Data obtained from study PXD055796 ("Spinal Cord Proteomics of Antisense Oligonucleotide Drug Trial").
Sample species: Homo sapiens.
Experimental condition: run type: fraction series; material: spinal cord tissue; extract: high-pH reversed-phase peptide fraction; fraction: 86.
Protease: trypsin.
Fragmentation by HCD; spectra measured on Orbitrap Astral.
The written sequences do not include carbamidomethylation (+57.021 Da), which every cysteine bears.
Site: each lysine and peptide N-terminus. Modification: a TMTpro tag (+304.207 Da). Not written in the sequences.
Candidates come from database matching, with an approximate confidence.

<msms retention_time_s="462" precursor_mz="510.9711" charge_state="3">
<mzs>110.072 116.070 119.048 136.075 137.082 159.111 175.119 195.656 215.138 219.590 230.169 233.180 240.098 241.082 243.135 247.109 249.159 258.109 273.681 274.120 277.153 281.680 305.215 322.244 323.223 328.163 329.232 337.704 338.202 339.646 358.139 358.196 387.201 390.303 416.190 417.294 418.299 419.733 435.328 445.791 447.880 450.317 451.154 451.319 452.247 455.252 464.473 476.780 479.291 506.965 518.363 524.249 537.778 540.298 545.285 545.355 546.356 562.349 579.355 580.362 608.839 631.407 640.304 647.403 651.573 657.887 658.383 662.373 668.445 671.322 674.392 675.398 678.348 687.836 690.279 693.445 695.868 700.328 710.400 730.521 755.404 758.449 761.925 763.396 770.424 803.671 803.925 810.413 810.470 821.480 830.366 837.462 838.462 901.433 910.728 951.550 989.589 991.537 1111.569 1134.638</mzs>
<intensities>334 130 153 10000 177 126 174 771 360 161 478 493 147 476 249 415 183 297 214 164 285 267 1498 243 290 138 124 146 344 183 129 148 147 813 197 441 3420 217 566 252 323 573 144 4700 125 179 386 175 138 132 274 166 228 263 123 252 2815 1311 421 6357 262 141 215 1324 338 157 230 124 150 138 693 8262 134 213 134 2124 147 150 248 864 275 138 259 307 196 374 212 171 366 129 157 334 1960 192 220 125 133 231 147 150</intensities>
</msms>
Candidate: IQEYIEK, probability 0.70; another sequence or form, probability 0.30
Precursor neutral mass: 1529.891 Da
Peaks accounted for: 451.319: y1, 580.362: y2, 693.445: y3, 418.299: b1, 546.356: b2, 675.398: b3, 838.462: b4, 951.550: b5, 562.349: y2-H2O, 281.680: y2-H2O²⁺, 390.303: a1, 518.363: a2, 647.403: a3, 810.470: a4, 215.138: int IE-CO, 240.098: int QE-H2O, 243.135: int IE, 249.159: int YI-CO, 258.109: int QE, 277.153: int YI, 136.075: Y immonium, 305.215: whole tag